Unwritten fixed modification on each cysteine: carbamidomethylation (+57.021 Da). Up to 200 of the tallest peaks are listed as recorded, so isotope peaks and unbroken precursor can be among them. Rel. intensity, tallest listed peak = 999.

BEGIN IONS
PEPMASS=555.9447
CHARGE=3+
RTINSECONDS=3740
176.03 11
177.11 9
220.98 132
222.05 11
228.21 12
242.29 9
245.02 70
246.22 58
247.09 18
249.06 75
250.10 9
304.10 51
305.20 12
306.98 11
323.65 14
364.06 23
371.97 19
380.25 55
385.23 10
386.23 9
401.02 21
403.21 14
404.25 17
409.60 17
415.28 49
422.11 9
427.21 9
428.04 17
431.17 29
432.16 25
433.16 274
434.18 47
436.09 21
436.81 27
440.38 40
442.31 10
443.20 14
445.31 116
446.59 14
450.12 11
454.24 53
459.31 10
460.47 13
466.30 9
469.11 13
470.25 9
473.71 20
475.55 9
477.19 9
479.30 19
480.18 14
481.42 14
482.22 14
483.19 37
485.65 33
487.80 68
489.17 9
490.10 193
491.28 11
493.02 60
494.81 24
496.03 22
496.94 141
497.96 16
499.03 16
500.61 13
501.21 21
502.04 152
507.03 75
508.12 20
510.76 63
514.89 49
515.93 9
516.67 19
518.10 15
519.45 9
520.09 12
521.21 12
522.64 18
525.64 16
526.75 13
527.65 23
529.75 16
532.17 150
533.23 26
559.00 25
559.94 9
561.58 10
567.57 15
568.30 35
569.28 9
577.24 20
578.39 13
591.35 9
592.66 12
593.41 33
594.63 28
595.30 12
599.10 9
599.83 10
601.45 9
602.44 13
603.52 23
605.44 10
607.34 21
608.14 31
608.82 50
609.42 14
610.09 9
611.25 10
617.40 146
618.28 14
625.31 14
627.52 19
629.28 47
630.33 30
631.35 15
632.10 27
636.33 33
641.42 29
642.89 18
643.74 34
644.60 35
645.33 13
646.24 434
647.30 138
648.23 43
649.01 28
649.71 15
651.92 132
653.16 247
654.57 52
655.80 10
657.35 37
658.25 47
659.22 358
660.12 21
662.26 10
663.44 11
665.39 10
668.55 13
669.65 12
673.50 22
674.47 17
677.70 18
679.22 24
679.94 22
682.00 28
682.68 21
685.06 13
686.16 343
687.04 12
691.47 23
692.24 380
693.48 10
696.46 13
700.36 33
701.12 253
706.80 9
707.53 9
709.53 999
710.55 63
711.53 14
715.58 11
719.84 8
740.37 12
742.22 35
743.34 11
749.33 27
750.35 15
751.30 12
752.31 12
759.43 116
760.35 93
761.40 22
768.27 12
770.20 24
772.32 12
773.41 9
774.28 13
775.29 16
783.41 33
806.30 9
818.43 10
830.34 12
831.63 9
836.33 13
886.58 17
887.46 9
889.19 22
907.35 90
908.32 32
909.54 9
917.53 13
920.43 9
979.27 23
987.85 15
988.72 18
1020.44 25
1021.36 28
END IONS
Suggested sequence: TFDGRATSALNVERE
How sure: very high, 99%
Lower-ranked matches: n/a
Molecular formula: C69H112N22O26
Precursor error: +0.3 ppm
Order not fixed by the main ion series: T1-F2, G4-R5, A6-T7, S8-A9, R14-E15
Peak labels:
m/z 304.10: y2
m/z 433.16: y3
m/z 532.17: y4
m/z 646.24: y5
m/z 759.43: y6
m/z 651.92: y12²⁺
m/z 709.53: y13²⁺
m/z 249.06: b2
m/z 364.06: b3
m/z 577.24: b5
m/z 749.33: b7
m/z 907.35: b9
m/z 1020.44: b10
m/z 617.40: b12²⁺
m/z 445.31: b9-H2O²⁺
m/z 220.98: a2
m/z 502.04: b10-H2O²⁺ or b10-NH3²⁺
m/z 434.18: y3 isotope
m/z 533.23: y4 isotope
m/z 647.30: y5 isotope
m/z 750.35: b7 isotope
m/z 908.32: b9 isotope

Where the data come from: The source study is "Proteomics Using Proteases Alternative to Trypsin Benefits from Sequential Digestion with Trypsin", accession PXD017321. This one is from Schizosaccharomyces pombe OY26. The sample: strain: oy26; material: whole cell lysate; extract: in-gel digest with GluC. For digestion, Glu-C was used. MS2 spectra: CID, acquired on LTQ Orbitrap Elite. Fragment tolerance: 0.5 m/z.